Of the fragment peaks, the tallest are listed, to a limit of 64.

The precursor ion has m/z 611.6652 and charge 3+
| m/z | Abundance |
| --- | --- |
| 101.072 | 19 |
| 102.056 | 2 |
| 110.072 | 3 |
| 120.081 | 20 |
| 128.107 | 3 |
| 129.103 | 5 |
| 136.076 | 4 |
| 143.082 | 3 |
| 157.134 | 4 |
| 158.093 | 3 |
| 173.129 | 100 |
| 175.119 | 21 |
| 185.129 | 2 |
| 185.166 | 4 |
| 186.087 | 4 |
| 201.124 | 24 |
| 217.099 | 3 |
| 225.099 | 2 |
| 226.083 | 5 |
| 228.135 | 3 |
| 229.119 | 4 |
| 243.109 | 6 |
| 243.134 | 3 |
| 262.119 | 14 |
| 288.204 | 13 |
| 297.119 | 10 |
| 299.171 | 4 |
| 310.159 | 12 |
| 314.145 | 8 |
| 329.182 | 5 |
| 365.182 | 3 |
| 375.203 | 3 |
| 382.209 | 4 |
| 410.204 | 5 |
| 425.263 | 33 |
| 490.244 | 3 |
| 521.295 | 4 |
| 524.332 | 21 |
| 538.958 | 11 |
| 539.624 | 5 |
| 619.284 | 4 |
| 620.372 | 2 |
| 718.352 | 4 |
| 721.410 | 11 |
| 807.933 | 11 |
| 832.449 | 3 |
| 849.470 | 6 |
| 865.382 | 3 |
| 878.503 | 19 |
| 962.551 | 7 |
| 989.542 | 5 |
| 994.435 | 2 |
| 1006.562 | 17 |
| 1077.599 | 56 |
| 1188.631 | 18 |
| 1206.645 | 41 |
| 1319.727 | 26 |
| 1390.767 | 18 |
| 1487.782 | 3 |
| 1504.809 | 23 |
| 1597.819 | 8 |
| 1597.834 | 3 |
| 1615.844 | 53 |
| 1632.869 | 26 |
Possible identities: {"TVQNALEAQK(bio)VHIR": "90%"}
Explained intensity: 77%
Protein match: Protein translation factor SUI1 homolog, putative (Tb11.02.3595, Q385I4)
Protein positions: 16-29
Taxon: Trypanosoma brucei
Precursor neutral mass: 1831.974 Da
Order not fixed by the main ion series: T1-V2
Annotated peaks: y1 175.119; y2 288.204; y3 425.263; y4 524.332; y5 878.503; y6 1006.562; y7 1077.599; y8 1206.645; y9 1319.727; y10 1390.767; y11 1504.809; y12 1632.869; b2 201.124; b3 329.182; y1-NH3 158.093; y6-NH3 989.542; y8-H2O 1188.631; y11-NH3 1487.782; y12-NH3 1615.844; y12-H2O 2+ 807.933; a2 173.129; int. AL-CO 157.134; int. AL 185.129; int. NA 186.087; int. VQ 228.135; int. QN 243.109; int. LE 243.134; int. NAL 299.171; int. QNA 314.145; imm(Q) 101.072; imm(E) 102.056; imm(H) 110.072

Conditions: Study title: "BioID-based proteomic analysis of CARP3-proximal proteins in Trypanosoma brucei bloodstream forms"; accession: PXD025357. The origin of the sample is Trypanosoma brucei. Sample details: material: cells; time: bloodstream form. Cleavage enzyme: trypsin. The instrument was Q Exactive. The software merged each recognised isotope cluster into one peak at charge 1.